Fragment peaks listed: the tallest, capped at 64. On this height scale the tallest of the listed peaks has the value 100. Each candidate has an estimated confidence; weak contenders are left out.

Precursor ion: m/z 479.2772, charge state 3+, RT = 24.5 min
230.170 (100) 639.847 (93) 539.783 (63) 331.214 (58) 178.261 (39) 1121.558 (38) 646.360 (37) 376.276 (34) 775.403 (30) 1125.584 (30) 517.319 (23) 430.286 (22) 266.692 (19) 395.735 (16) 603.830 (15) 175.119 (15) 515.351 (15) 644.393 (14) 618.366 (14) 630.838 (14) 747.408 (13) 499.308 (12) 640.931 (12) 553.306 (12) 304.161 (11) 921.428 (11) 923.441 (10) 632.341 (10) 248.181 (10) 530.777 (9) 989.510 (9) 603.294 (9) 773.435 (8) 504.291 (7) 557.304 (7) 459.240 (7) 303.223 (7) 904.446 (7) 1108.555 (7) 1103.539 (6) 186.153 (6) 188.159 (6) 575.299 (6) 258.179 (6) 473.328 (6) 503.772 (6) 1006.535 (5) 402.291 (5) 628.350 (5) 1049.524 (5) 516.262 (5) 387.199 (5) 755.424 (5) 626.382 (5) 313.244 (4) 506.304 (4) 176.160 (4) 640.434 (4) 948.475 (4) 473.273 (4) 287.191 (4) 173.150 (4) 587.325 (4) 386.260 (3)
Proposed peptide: [TMT6plex]-TVSEEERK[TMT6plex]
Conf.: very strong
Modified residues: a TMT 6/10/11-plex tag on the N-terminus and a TMT 6/10/11-plex tag on K8; Calculated monoisotopic mass: 1434.8084 Da; Matched intensity: 50%; Bonds covered: 7 of 7; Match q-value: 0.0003; Neutral mass: 1434.810 Da
Labelled peaks: y1 at 376.276 | y2 2+ at 266.692 | y4 2+ at 395.735 | y6 at 1006.535 | y6 2+ at 503.772 | y7 2+ at 553.306 | b1 at 331.214 | b2 at 430.286 | b3 at 517.319 | b4 at 646.360 | b5 at 775.403 | b6 at 904.446 | b7 2+ at 530.777 | y2-NH3 at 515.351 | y2-NH3 2+ at 258.179 | y3-NH3 at 644.393 | y4-NH3 at 773.435 | y6-NH3 at 989.510 | b3-H2O at 499.308 | b4-H2O at 628.350 | a1 at 303.223 | a2 at 402.291 | a4 at 618.366 | a5 at 747.408 | precursor-H2O 3+ at 473.273 | intact tag at 230.170

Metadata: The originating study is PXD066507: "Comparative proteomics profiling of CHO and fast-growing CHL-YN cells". Biological source: Cricetulus griseus. Sample details: tmt channels: CHO-K1-IgG cells, CHL-YN-IgG cells, lung tissue (triplicates); fraction: 23. Cleaved with trypsin. Fragmentation was carried out by HCD, with Orbitrap Fusion Lumos as the instrument.